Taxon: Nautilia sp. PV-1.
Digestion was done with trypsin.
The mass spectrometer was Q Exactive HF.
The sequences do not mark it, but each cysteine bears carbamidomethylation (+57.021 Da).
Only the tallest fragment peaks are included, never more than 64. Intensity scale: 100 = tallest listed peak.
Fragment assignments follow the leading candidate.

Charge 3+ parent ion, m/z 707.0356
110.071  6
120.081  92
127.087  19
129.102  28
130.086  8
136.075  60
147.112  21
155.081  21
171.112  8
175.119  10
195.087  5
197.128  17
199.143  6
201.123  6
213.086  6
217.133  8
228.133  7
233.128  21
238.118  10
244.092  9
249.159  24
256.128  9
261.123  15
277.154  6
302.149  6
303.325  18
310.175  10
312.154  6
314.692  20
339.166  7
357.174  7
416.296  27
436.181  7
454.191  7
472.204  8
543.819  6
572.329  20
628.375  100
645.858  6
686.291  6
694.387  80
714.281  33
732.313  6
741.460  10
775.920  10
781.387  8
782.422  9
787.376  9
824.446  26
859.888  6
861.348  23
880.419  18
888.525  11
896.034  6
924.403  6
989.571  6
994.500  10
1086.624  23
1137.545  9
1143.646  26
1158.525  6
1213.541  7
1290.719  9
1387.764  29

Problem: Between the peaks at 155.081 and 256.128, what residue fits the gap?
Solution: The residue matching the gap of 101.047 is threonine (T), residue mass 101.048.

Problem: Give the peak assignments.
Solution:
y1	175.12
y3	416.30
y5	628.38
y5²⁺	314.69
y6	741.46
y7	888.53
y8	989.57
y9	1086.62
y9²⁺	543.82
y10	1143.65
y10²⁺	572.33
y11	1290.72
y11²⁺	645.86
y12	1387.76
y12²⁺	694.39
y13²⁺	775.92
y14²⁺	824.45
b2	155.08
b3	256.13
b4	357.17
b5	472.20
b7	732.31
b3-H2O	238.12
b4-H2O	339.17
b5-H2O	454.19
b12-H2O	1213.54
a2	127.09
a3	228.13
int. DP	213.09
int. PY-CO	233.13
int. PY	261.12
int. PFG	302.15
immonium F	120.08
immonium Y	136.08

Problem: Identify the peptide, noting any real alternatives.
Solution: GPTTDPYPFGPTFIPDKLR
Confidence in the match: 99%